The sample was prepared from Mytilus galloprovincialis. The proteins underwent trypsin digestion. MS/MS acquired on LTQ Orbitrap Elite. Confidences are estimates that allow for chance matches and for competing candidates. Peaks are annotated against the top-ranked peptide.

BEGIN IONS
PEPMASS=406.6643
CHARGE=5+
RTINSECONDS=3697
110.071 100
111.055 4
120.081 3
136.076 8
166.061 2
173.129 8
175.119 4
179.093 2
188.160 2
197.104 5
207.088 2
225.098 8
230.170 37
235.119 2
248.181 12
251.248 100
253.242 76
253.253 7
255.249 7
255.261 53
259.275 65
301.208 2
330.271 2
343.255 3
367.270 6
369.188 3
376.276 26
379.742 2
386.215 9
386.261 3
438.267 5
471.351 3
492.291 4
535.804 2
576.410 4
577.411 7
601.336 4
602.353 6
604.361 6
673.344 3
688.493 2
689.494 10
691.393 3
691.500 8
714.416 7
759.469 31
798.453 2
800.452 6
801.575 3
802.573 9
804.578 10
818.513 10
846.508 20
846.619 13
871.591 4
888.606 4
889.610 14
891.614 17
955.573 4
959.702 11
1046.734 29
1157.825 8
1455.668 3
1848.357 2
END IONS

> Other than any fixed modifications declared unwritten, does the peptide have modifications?
Yes. Present: a TMT 6/10/11-plex tag on the N-terminus, a TMT 6/10/11-plex tag on K1, a TMT 6/10/11-plex tag on K9 and a TMT 6/10/11-plex tag on K10.

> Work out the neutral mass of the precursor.
First m/z − 1.00728, then × 5: 2028.285 Da.

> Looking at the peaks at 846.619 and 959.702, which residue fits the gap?
Measured gap 113.083 versus residue mass 113.084: a match to leucine or isoleucine (L/I).

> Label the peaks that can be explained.
ion	m/z
H immonium	110.07
cleaved tag	230.17
y2 2+	367.27
y1	376.28
b5 2+	492.29
b6 2+	535.80
b9-H2O 2+	818.51
b4	846.51
y3	846.62
y4	959.70
y5	1046.73

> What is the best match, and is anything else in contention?
(tmt)-K(tmt)GDSHSLLK(tmt)K(tmt)
Chance of being right: 99%
Alternatives: none

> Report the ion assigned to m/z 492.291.
The ion observed at m/z 492.291 is b5 2+. It represents the first 5 residues (KGDSH), charge 2+.

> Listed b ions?
b4, b5 and b6.